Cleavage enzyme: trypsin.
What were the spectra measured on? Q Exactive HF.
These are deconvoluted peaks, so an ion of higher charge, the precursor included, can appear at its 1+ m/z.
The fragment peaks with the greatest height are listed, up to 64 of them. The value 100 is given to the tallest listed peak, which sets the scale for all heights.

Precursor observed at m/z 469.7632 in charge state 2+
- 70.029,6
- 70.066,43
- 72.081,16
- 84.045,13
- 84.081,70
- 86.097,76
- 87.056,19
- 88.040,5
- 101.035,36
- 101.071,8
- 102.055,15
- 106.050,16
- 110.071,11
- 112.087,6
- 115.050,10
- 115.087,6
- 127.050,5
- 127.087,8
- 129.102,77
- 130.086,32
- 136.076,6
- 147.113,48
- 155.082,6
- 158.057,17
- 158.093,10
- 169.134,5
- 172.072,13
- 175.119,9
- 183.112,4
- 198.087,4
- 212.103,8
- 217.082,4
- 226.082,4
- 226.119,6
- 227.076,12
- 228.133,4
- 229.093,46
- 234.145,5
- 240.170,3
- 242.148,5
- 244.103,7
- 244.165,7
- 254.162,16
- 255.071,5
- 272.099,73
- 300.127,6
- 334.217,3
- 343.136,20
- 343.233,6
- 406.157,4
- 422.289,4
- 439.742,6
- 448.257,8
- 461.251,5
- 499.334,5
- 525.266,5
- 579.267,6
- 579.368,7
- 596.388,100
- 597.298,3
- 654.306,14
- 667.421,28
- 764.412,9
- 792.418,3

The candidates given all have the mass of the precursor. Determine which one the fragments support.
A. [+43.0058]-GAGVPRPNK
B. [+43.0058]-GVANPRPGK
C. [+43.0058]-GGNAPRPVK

The answer is C. Count the b and y ions that match: 5 for A, 3 for B and 11 for C.

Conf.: probable, 85%
Interpreted peaks:
m/z 70.066: immonium P
m/z 72.081: immonium V
m/z 84.081: immonium K-NH3
m/z 87.056: immonium N
m/z 101.035: b1+
m/z 112.087: immonium R-NH3
m/z 129.102: y1-H2O+
m/z 130.086: y1-NH3+
m/z 147.113: y1+
m/z 158.057: b2+
m/z 172.072: internal GN
m/z 244.103: a3+
m/z 254.162: internal PR
m/z 255.071: b3-NH3+
m/z 272.099: b3+
m/z 334.217: y6++
m/z 343.136: b4+
m/z 343.233: y3+
m/z 461.251: precursor-NH3++
m/z 499.334: y4+
m/z 579.267: b6-NH3+
m/z 579.368: y5-NH3+
m/z 596.388: y5+
m/z 667.421: y6+
m/z 764.412: a8+
m/z 792.418: b8+